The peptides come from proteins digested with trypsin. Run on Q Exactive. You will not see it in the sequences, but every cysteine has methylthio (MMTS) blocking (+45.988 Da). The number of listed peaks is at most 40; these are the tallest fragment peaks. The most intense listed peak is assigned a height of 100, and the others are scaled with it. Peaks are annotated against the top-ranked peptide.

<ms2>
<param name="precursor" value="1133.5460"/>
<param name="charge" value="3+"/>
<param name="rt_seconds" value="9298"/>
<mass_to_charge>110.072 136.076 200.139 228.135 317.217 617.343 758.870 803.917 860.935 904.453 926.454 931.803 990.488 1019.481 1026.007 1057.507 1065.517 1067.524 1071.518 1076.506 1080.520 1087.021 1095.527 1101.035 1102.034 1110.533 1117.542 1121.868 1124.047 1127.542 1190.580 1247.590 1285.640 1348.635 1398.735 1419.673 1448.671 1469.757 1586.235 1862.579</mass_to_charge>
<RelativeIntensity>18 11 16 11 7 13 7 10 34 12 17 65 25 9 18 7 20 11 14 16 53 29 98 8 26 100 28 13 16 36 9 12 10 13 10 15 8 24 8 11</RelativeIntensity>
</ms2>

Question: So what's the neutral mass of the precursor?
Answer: First m/z − 1.00728, then × 3: 3397.616 Da.

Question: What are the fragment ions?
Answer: 317.217 -> y3 +GIK; 617.343 -> y5 +NW; 904.453 -> y8 +ATD; 1019.481 -> y9 +D; 1247.590 -> y11 +LD; 1348.635 -> y12 +T; 1419.673 -> y13 +A; 1057.507 -> y19^2; 1586.235 -> y28^2; 1095.527 -> y29^3 +L; 228.135 -> b2 +NL; 1285.640 -> b11; 1398.735 -> b12 +I; 1469.757 -> b13 +A; 803.917 -> b14^2 +H; 860.935 -> b15^2 +N; 926.454 -> b16^2 +M; 990.488 -> b17^2 +Q; 1026.007 -> b18^2 +A; 1190.580 -> b21^2 +TLD; 1448.671 -> b26^2; 1067.524 -> b19-H2O^2; 200.139 -> a2; 1127.542 -> precursor-H2O^3; 110.072 -> H immonium

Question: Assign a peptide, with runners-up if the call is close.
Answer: NLSQILSDREEIAHNMQATLDDATDNWGIK (confidence 99%)